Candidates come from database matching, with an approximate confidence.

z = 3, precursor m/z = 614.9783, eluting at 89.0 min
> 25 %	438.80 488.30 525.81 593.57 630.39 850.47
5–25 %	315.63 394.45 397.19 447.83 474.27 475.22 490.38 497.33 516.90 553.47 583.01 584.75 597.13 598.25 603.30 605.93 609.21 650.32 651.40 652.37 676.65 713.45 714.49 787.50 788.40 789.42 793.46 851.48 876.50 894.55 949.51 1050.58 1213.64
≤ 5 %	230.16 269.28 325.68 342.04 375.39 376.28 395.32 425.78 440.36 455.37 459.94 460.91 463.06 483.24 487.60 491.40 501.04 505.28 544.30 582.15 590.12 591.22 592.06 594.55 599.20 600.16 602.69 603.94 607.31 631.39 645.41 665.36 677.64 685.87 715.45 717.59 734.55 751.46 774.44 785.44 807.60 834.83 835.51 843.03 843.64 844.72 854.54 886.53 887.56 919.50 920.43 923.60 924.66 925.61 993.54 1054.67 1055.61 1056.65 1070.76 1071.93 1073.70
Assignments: 630.39 y5, 850.47 y7, 425.78 y7++, 949.51 y8, 505.28 b2, 665.36 b3, 894.55 b5, 447.83 b5++, 993.54 b6, 497.33 b6++, 1213.64 b8, 876.50 b5-H2O, 488.30 b6-H2O++ or b2-NH3, 525.81 y9++ or b7++, 793.46 y6 or b4, 1050.58 y9 or b7, 609.21 precursor-H2O+++, 631.39 y5 13C, 851.48 y7 13C
Proposed peptide: (tmt)-QFC(cam)QTVGYPC(cam)VVR (99%)
Mods: a TMT 6/10/11-plex tag on the N-terminus, carbamidomethylation on C3 and carbamidomethylation on C10; Calculated mass: 1841.9120 Da; Intensity explained: 49%; Bonds covered: 5 of 12; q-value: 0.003; Observed mass: 1841.913 Da; Residues whose order the peaks leave open: Q1-F2, Q4-T5, G7-Y8, P9-R13

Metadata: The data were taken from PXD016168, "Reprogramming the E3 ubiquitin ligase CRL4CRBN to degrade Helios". Sample organism: Homo sapiens. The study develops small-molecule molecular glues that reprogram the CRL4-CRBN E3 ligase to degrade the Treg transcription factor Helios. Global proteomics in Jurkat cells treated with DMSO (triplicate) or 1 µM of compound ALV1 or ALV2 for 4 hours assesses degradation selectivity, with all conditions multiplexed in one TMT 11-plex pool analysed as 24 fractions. Sample conditions: run type: fraction series; strain: Jurkat; material: cells; health: T-cell acute lymphoblastic leukemia cell line; time: 4 hours; tmt channels: vehicle (DMSO) x3, ALV1 1 µM, ALV2 1 µM; fraction: 16. The protease here was trypsin. The instrument in this experiment was Orbitrap Fusion Lumos; ions were fragmented by CID. Fragment m/z values are accurate only to about 0.5.